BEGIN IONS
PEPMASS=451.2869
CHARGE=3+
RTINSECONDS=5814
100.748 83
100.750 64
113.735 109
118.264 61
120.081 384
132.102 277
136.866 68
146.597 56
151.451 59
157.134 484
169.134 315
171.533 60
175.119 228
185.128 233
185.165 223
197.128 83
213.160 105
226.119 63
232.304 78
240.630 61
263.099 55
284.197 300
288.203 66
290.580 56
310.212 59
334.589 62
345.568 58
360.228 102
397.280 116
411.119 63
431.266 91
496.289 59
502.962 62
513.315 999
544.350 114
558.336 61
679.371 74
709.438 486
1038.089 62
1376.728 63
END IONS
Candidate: AIVLFVPVPQLR
How sure: high
Runners-up: none
Molecular formula: C66H110N16O14; Calculated mass: 1350.8387 Da; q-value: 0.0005; Precursor neutral mass: 1350.839 Da; Order taken from the database: A1-I2, P7-V8, P9-Q10
Fragment matches:
175.12: y(1)
288.20: y(2)
513.32: y(4)
709.44: y(6)
185.13: b(2)
284.20: b(3)
397.28: b(4)
544.35: b(5)
496.29: y(4)-NH3
157.13: a(2)
169.13: internal VP-CO
185.17: internal IV-CO
197.13: internal VP
213.16: internal IV
226.12: internal PQ
360.23: internal VLF
120.08: Imm-F

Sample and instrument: Proteins were subjected to digestion with trypsin. Acquisition was done on Q Exactive.